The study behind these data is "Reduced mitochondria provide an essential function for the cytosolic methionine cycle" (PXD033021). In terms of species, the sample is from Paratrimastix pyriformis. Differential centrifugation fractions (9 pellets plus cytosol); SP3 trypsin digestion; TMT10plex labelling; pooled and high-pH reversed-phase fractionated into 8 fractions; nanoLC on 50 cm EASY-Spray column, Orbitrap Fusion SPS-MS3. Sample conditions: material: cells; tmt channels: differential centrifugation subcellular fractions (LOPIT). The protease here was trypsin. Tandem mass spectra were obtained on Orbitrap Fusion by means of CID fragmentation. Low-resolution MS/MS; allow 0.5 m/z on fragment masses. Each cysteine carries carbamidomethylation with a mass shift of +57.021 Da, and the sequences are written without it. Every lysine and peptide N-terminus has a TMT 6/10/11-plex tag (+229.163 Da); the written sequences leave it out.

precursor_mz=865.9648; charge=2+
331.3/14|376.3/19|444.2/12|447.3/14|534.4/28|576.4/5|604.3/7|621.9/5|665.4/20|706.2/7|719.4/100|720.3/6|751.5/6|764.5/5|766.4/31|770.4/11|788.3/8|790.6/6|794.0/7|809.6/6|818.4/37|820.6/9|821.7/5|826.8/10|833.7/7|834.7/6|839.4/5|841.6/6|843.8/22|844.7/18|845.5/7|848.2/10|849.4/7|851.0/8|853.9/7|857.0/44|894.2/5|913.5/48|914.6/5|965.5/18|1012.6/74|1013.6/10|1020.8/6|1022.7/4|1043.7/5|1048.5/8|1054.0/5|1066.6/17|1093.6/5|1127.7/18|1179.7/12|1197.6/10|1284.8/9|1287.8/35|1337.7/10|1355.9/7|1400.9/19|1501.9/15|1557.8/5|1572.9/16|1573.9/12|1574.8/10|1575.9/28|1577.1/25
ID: TLCDVFTMSAK (confidence 0.99)
PTMs: only the fixed ones | Error: +0.1 ppm | Bond coverage: 10 of 10 | Protein: Tryptophanase (PAPYR_1484, A0ABQ8UYJ3) | Location: 315-325 | Neutral mass: 1729.915 Da | Termini: one end was not made by the enzyme
Labelled peaks: 719.4 b4 | 1012.6 y7 | 913.5 y6 | 857.0 precursor-H2O++ | 818.4 b5 | 1287.8 y9 | 766.4 y5 | 534.4 y3 | 665.4 y4 | 376.3 y1 | 1400.9 y10 | 965.5 b6 | 1127.7 y8 | 1066.6 b7 | 447.3 y2 | 331.3 b1 | 444.2 b2 | 1179.7 b8-H2O | 1337.7 b10-H2O | 1013.6 y7 iso1 | 1197.6 b8 | 1284.8 b9 | 1048.5 b7-H2O | 604.3 b3 | 1355.9 b10 | 720.3 b4 iso1 | 576.4 a3 | 914.6 y6 iso1